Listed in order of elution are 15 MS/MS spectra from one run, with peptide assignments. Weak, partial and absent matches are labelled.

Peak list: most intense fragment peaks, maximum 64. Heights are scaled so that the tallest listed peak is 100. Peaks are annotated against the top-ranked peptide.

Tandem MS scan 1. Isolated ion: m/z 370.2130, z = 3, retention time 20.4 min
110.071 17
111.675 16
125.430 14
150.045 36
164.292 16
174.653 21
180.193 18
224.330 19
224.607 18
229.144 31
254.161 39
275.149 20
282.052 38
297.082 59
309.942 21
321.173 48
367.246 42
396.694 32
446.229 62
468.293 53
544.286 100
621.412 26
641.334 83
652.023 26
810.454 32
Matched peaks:
m/z 544.286: y5
m/z 641.334: y6 +P
m/z 321.173: y6++
m/z 254.161: b2 +RP
m/z 367.246: b3 +I
m/z 468.293: b4 +T
Top candidate: RPITPPRNSA
Match probability: 90%
Next best: none close
Molecular formula: C47H81N17O14 | Bonds covered: 4 of 9

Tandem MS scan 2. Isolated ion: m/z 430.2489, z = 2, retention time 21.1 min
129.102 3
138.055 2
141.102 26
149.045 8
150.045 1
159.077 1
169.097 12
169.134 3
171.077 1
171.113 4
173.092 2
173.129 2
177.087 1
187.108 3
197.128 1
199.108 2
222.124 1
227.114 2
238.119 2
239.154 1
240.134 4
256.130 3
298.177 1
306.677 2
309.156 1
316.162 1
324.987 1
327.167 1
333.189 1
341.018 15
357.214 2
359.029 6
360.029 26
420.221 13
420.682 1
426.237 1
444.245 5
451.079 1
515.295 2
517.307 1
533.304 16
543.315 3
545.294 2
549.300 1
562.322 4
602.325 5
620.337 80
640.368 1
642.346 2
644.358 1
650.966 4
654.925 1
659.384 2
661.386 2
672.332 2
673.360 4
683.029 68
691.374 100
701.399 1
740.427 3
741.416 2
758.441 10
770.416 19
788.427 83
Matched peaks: no ion series assigned
Top candidate: no reliable match

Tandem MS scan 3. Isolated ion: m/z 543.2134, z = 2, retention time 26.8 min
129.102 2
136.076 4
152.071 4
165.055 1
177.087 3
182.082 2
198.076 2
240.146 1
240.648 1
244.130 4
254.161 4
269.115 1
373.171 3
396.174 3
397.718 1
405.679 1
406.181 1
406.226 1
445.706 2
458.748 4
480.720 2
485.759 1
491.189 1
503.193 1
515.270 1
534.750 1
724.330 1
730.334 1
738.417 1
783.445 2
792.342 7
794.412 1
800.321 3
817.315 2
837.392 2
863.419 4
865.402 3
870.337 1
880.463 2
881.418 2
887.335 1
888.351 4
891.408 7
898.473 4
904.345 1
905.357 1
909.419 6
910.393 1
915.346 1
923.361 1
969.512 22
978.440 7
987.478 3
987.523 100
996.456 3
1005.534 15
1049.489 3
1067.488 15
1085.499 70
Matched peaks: no ion series assigned
Top candidate: unidentified

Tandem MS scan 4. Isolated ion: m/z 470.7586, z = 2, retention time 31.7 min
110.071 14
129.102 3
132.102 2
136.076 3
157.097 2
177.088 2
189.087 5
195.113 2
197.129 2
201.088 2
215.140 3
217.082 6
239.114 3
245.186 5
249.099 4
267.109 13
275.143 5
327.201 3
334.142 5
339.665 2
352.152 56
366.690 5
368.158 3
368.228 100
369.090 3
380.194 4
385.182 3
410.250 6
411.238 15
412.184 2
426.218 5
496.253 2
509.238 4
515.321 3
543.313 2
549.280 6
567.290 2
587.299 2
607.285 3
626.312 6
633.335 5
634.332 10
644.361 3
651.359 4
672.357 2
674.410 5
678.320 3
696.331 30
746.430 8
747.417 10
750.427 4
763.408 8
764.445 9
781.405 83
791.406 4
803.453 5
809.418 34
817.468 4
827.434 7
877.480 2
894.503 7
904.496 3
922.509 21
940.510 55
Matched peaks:
m/z 132.102: y1 +I
m/z 245.186: y2 +I
m/z 674.410: y6
m/z 803.453: y7 +E
m/z 267.109: b2 +HE
m/z 368.158: b3 +T
m/z 496.253: b4 +K
m/z 567.290: b5 +A
m/z 696.331: b6 +E
m/z 809.418: b7 +I
m/z 249.099: b2-H2O
m/z 549.280: b5-H2O
m/z 275.143: b5-H2O++
m/z 678.320: b6-H2O
m/z 339.665: b6-H2O++
m/z 791.406: b7-H2O
m/z 239.114: a2
m/z 940.510: prec
m/z 110.071: immonium H
Top candidate: HETKAEII
Match probability: 98%
Next best: none close
Molecular formula: C41H69N11O14 | Bonds covered: 7 of 7

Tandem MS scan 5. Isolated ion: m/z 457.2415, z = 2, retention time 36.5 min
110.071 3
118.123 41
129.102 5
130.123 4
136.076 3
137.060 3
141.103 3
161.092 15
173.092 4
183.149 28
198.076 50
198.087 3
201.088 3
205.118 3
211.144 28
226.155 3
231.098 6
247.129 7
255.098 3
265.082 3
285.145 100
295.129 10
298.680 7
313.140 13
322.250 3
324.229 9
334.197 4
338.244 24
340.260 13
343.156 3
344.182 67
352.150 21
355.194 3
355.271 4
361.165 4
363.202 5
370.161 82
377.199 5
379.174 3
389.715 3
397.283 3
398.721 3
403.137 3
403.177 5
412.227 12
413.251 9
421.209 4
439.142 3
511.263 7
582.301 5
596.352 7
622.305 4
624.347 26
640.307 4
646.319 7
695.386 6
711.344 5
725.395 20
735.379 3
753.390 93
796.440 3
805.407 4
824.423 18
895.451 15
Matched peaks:
m/z 161.092: y2 +AA
m/z 511.263: b5
m/z 624.347: b6 +L
m/z 753.390: b7 +E
m/z 377.199: b7++
m/z 824.423: b8 +A
m/z 247.129: b5-H2O++
m/z 735.379: b7-H2O
m/z 596.352: a6
m/z 725.395: a7
Top candidate: GPREALEAA
Match probability: 70%
Next best: another sequence or form (30%)

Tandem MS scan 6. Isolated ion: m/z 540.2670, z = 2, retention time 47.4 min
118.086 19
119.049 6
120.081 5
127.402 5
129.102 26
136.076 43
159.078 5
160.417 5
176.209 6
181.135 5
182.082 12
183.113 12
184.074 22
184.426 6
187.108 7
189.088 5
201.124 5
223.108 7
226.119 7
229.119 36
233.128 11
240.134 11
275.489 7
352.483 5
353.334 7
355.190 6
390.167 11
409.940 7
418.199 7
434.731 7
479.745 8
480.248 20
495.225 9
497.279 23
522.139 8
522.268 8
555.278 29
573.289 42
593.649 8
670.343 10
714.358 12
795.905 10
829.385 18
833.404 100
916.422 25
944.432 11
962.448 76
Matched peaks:
m/z 118.086: y1 +V
m/z 573.289: b5
m/z 670.343: b6 +P
m/z 833.404: b7 +Y
m/z 962.448: b8 +E
m/z 229.119: y2-H2O
m/z 240.134: b2-H2O
m/z 555.278: b5-H2O
m/z 944.432: b8-H2O
m/z 390.167: int. PYE
m/z 136.076: immonium Y
Top candidate: KEVESPYEV
Match probability: 90%
Next best: none close
Molecular formula: C48H74N10O18 | Bonds covered: 4 of 8

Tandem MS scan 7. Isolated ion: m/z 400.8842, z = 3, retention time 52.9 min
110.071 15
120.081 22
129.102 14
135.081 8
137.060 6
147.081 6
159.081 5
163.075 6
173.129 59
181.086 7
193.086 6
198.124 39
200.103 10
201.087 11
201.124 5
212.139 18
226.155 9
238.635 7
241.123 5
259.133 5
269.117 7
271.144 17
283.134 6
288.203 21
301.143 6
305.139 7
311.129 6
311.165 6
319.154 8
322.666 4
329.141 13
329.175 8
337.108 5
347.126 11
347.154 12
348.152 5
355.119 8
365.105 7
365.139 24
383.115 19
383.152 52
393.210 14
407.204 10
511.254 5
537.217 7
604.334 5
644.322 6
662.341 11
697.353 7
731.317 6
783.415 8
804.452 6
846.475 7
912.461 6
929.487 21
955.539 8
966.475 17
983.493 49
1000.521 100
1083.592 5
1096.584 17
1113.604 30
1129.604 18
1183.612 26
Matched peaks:
m/z 697.353: y5
m/z 1000.521: y7 +FR
m/z 1113.604: y8 +L
m/z 201.124: b2 +SL
m/z 846.475: b6
m/z 200.103: y2-H2O
m/z 201.087: y2-NH3
m/z 983.493: y7-NH3
m/z 1096.584: y8-NH3
m/z 173.129: a2
m/z 110.071: immonium H
m/z 120.081: immonium F
Top candidate: SLFRWRHQA
Match probability: 75%
Next best: another sequence or form (25%)

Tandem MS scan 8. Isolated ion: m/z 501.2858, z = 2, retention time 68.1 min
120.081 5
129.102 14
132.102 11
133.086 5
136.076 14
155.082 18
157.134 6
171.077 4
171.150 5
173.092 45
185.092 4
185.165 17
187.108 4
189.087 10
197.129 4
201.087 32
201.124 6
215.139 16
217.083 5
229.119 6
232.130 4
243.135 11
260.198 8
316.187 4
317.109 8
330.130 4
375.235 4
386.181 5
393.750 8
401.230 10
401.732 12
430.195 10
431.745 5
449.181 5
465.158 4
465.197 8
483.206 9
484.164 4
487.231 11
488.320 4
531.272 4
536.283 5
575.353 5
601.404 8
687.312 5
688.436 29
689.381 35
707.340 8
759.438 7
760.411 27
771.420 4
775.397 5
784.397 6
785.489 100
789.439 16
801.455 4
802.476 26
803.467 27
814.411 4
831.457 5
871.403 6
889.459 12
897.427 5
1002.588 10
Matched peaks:
m/z 375.235: y3 +RTV
m/z 488.320: y4 +L
m/z 601.404: y5 +L
m/z 688.436: y6 +S
m/z 785.489: y7 +P
m/z 217.083: b2 +SE
m/z 201.124: y2-H2O
m/z 189.087: a2
Top candidate: SEPSLLRTV
Match probability: 95%
Next best: none close
Molecular formula: C43H76N12O15 | Bonds covered: 5 of 8

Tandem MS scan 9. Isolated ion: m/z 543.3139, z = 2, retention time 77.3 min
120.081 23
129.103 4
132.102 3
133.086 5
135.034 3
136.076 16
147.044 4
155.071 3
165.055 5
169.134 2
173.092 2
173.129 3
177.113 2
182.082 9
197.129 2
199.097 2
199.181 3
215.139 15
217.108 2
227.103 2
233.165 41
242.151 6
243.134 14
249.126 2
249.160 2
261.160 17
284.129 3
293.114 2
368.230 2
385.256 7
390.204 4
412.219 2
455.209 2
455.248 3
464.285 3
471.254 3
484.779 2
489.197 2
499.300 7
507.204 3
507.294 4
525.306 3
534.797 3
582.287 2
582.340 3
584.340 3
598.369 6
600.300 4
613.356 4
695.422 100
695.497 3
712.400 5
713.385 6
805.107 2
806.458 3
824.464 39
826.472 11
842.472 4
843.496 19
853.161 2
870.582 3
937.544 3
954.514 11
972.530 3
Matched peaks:
m/z 132.102: y1 +I
m/z 843.496: y7
m/z 972.530: y8 +E
m/z 243.134: b2 +LE
m/z 600.300: b5 +NDK
m/z 713.385: b6 +I
m/z 826.472: b7 +L
m/z 242.151: y2-H2O
m/z 582.287: b5-H2O
m/z 215.139: a2
m/z 534.797: prec-NH3++
Top candidate: LENDKILQI
Match probability: 90%
Next best: LEKLNDIQL (5%)
The evidence is split between these peptides.
Molecular formula: C48H84N12O16 | Bonds covered: 6 of 8

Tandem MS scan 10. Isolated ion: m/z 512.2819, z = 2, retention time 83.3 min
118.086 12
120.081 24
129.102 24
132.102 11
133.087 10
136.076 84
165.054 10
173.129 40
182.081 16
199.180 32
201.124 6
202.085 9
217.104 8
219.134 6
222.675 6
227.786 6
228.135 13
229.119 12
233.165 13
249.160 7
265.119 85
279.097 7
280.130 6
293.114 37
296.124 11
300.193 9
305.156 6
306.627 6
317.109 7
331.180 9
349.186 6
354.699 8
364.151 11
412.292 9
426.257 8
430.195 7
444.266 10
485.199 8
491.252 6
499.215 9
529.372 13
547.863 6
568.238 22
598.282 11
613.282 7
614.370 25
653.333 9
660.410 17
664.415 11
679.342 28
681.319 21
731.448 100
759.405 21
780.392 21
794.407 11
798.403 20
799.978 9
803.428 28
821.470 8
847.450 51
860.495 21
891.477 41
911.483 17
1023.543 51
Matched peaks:
m/z 118.086: y1 +V
m/z 529.372: y5
m/z 660.410: y6 +M
m/z 731.448: y7 +A
m/z 860.495: y8 +E
m/z 293.114: b2 +YE
m/z 364.151: b3 +A
m/z 265.119: a2
m/z 331.180: int. AMK
m/z 412.292: int. KIGL
m/z 444.266: int. AMKI
m/z 136.076: immonium Y
Top candidate: YEAMKIGLV
Match probability: 90%
Next best: none close
Molecular formula: C47H78N10O13S | Bonds covered: 5 of 8

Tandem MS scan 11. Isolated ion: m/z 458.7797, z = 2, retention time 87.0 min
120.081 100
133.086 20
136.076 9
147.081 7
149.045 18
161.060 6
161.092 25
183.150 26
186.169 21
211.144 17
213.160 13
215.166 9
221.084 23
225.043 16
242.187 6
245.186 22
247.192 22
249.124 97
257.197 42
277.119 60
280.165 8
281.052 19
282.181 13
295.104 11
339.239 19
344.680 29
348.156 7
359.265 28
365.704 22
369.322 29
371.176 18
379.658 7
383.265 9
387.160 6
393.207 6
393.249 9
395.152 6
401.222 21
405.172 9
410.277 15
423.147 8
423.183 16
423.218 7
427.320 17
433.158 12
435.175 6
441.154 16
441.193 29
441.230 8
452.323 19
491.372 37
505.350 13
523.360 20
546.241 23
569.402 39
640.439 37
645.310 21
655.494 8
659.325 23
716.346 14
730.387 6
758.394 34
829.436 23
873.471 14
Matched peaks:
m/z 359.265: y3 +KLV
m/z 569.402: y5 +PI
m/z 640.439: y6 +A
m/z 277.119: b2 +FE
m/z 348.156: b3 +A
m/z 213.160: y2-H2O
m/z 249.124: a2
m/z 282.181: int. API
m/z 339.239: int. PIK
m/z 410.277: int. APIK
m/z 452.323: int. PIKL
m/z 120.081: immonium F
Top candidate: FEAPIKLV
Match probability: 40%
Next best: another sequence or form (60%)

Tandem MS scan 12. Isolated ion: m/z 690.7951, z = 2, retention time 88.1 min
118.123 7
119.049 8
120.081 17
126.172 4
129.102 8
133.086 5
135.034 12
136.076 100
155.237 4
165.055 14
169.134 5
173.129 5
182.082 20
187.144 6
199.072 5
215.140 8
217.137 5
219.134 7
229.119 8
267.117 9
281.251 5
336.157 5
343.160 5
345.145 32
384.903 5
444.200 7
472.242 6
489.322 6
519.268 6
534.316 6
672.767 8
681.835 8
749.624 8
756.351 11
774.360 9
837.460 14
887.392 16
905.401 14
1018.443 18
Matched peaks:
m/z 182.082: y1 +Y
m/z 345.145: y2 +Y
m/z 472.242: b4
m/z 774.360: b7 +NTS
m/z 905.401: b8 +M
m/z 756.351: b7-H2O
m/z 887.392: b8-H2O
m/z 1018.443: b9-H2O
m/z 136.076: immonium Y
Top candidate: QTELNTSMMYY
Match probability: 98%
Next best: none close
Molecular formula: C59H89N13O21S2 | Bonds covered: 5 of 10

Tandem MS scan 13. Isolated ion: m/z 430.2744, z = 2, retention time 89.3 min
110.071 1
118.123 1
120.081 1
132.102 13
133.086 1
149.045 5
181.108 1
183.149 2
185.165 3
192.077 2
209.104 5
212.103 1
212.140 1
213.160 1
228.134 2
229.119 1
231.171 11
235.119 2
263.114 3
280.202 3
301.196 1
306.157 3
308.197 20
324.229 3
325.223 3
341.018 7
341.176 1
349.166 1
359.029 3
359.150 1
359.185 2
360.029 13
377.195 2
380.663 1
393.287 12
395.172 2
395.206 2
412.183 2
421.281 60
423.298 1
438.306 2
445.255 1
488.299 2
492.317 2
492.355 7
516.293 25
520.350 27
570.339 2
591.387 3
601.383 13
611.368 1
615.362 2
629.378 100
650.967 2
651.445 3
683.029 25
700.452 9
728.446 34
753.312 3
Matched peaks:
m/z 132.102: y1 +L
m/z 231.171: y2 +V
m/z 651.445: y6
m/z 209.104: b2 +AH
m/z 306.157: b3 +P
m/z 516.293: b5 +PL
m/z 629.378: b6 +L
m/z 728.446: b7 +V
m/z 213.160: y2-H2O
m/z 611.368: b6-H2O
m/z 181.108: a2
m/z 488.299: a5
m/z 601.383: a6
m/z 700.452: a7
m/z 235.119: int. HP
m/z 308.197: int. PPL
m/z 324.229: int. PLL
m/z 421.281: int. PPLL
m/z 423.298: int. PLLV
m/z 445.255: int. HPPL
m/z 520.350: int. PPLLV
m/z 110.071: immonium H
Top candidate: AHPPLLVL
Match probability: 85%
Next best: another sequence or form (15%)
Molecular formula: C42H70N10O9 | Bonds covered: 5 of 7

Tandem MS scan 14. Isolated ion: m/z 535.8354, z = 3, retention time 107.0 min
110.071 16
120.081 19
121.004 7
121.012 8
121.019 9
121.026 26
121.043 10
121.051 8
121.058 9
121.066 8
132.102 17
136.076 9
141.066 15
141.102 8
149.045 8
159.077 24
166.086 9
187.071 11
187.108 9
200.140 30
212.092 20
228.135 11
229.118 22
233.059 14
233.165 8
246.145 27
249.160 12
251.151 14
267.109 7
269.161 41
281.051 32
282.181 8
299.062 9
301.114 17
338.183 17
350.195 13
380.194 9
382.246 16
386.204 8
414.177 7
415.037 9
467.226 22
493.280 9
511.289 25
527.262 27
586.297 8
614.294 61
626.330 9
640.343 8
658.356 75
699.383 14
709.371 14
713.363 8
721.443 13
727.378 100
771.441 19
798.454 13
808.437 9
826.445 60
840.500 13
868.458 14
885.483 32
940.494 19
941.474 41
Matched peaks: no ion series assigned
Top candidate: unassigned
A peptide near this m/z would explain some peaks: GENLFELHI (2+), giving y1 132.102, b2 187.071, y2 269.161, b3 301.114, y3 382.246, y4 511.289, y5 658.356, y6 771.441, y7 885.483

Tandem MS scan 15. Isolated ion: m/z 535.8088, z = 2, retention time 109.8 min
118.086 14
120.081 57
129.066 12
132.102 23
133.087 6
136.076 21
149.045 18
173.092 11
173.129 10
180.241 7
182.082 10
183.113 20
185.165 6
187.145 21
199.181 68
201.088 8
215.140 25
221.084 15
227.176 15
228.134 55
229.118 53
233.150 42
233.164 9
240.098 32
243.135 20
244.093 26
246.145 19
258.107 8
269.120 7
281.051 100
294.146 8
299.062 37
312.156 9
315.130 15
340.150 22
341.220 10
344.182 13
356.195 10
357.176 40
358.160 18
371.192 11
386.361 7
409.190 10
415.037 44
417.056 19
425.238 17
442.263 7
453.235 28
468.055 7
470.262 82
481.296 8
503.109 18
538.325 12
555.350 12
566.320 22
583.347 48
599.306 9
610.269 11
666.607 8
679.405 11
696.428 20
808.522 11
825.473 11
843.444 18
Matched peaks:
m/z 118.086: y1 +V
m/z 246.145: y2 +Q
m/z 227.176: b2 +LL
m/z 341.220: b3 +N
m/z 470.262: b4 +E
m/z 583.347: b5 +I
m/z 696.428: b6 +L
m/z 825.473: b7 +E
m/z 228.134: y2-H2O
m/z 229.118: y2-NH3
m/z 357.176: y3-H2O
m/z 358.160: y3-NH3
m/z 453.235: b4-NH3
m/z 566.320: b5-NH3
m/z 679.405: b6-NH3
m/z 199.181: a2
m/z 555.350: a5
m/z 371.192: int. LEQ
Top candidate: LLNEILEQV
Match probability: 98%
Next best: none close
Molecular formula: C48H83N11O16 | Bonds covered: 7 of 8

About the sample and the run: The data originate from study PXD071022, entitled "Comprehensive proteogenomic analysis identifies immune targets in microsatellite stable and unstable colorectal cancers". organism=Homo sapiens. Recorded for this sample: material: primary tumor tissue (large intestine); clinical group: mucinous adenocarcinoma; extract: HLA class I peptides (W6/32 immunoprecipitation). No digest: the peptides were measured without adding a protease. The mass spectrometer used for acquisition was Orbitrap Ascend.